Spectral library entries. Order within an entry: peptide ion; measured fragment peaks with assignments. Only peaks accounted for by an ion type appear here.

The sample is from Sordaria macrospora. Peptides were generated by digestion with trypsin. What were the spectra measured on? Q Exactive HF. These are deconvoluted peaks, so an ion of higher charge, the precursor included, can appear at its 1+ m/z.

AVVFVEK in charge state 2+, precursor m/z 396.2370
{72.082, 65} "V immonium", {84.045, 5} "E-18 immonium", {84.081, 12} "K-17 immonium", {102.055, 3} "E immonium"
{120.081, 21} "F immonium", {129.103, 15} "y_1-18", {130.086, 6} "y_1-17", {143.118, 100} "a_2"
{147.113, 19} "y_1", {171.113, 33} "b_2", {171.149, 5} "int(VV-28)", {199.144, 2} "int(VV)"
{201.124, 9} "int(VE-28)", {219.150, 23} "int(VF-28)", {229.118, 5} "int(VE)", {247.145, 31} "int(VF)"
{258.145, 21} "y_2-18", {270.180, 2} "b_3", {276.156, 24} "y_2", {346.212, 10} "int(VVF)"
{375.225, 24} "y_3", {376.185, 4} "int(FVE)", {475.254, 1} "int(VFVE)", {522.295, 24} "y_4"
{621.362, 34} "y_5"
Reliability: secure

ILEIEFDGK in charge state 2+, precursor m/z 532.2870
{84.045, 3} "E-18 immonium", {84.081, 9} "K-17 immonium", {86.097, 100} "L/I immonium", {102.056, 3} "E immonium"
{120.081, 17} "F immonium", {129.102, 15} "y_1-18", {130.087, 3} "y_1-17", {147.113, 8} "y_1"
{186.125, 2} "y_2-18", {187.108, 3} "y_2-17", {199.181, 50} "a_2", {204.135, 14} "y_2"
{215.139, 10} "int(LE-28)", {225.124, 3} "int(LE-18)", {227.176, 22} "b_2", {243.134, 13} "int(LE)"
{319.161, 12} "y_3", {354.166, 2} "int(EIE-18)", {356.219, 7} "b_3", {372.178, 3} "int(EIE)"
{467.235, 2} "y_8-17^2", {577.266, 4} "y_5-18", {595.272, 14} "y_5", {708.356, 19} "y_6"
{819.387, 10} "y_7-18", {837.401, 36} "y_7", {950.481, 18} "y_8"
Reliability: secure

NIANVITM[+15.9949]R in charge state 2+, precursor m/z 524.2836
{175.119, 20} "y_1", {200.139, 100} "a_2", {228.134, 28} "b_2", {299.172, 12} "b_3"
{472.292, 14} "y_4-64", {536.289, 15} "y_4", {635.351, 4} "y_5", {732.369, 7} "y_6-17"
{749.399, 19} "y_6", {756.436, 58} "y_7-64", {820.439, 61} "y_7"
Reliability: secure

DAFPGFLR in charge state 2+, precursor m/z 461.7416
{70.066, 14} "P immonium", {86.097, 15} "L/I immonium", {112.087, 2} "R-17 immonium", {120.081, 72} "F immonium"
{155.081, 3} "int(PG)", {159.077, 11} "a_2", {175.120, 8} "y_1", {187.071, 11} "b_2"
{217.135, 1} "int(FP-28)", {245.130, 1} "int(FP)", {288.204, 2} "y_2", {302.148, 3} "int(FPG)"
{368.711, 1} "y_6^2", {373.186, 5} "int(AFPG)", {435.269, 1} "y_3", {492.293, 14} "y_4"
{572.323, 2} "y_5-17", {589.346, 100} "y_5", {736.414, 4} "y_6"
Reliability: secure

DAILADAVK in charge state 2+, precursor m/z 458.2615
{72.082, 16} "V immonium", {84.081, 8} "K-17 immonium", {86.097, 100} "L/I immonium", {88.040, 2} "a_1"
{129.103, 10} "y_1-18", {130.087, 7} "y_1-17", {143.118, 7} "int(AV-28)", {147.113, 16} "y_1"
{157.134, 6} "int(AI-28)", {159.077, 28} "a_2", {171.113, 2} "int(AV)", {185.129, 3} "int(AI)"
{187.072, 21} "b_2", {199.181, 8} "int(IL-28)", {227.175, 3} "int(IL)", {246.182, 8} "y_2"
{258.109, 8} "int(ADA)", {272.162, 2} "a_3", {286.141, 1} "int(DAV)", {300.156, 14} "b_3"
{317.218, 9} "y_3", {357.177, 5} "int(ADAV)", {371.193, 12} "int(LADA)", {432.247, 5} "y_4"
{503.283, 25} "y_5", {616.368, 45} "y_6", {729.455, 8} "y_7"
Reliability: secure

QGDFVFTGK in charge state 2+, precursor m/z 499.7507
{72.082, 17} "V immonium", {74.061, 8} "T immonium", {84.045, 12} "Q-17 immonium", {84.081, 19} "K-17 immonium"
{88.040, 2} "D immonium", {101.072, 9} "a_1", {120.081, 100} "F immonium", {129.103, 21} "y_1-18"
{130.086, 9} "y_1-17", {147.113, 17} "y_1", {186.087, 2} "b_2", {186.124, 4} "y_2-18"
{204.135, 30} "y_2", {235.106, 2} "int(DF-28)", {263.104, 3} "int(DF)", {283.103, 4} "b_3-18"
{284.085, 8} "b_3-17", {305.182, 27} "y_3", {430.171, 3} "b_4-18", {431.156, 10} "b_4-17"
{434.237, 5} "y_4-18", {452.251, 35} "y_4", {529.242, 10} "b_5-18", {551.319, 12} "y_5"
{676.308, 3} "b_6-18", {813.415, 3} "y_7", {870.433, 3} "y_8"
Reliability: secure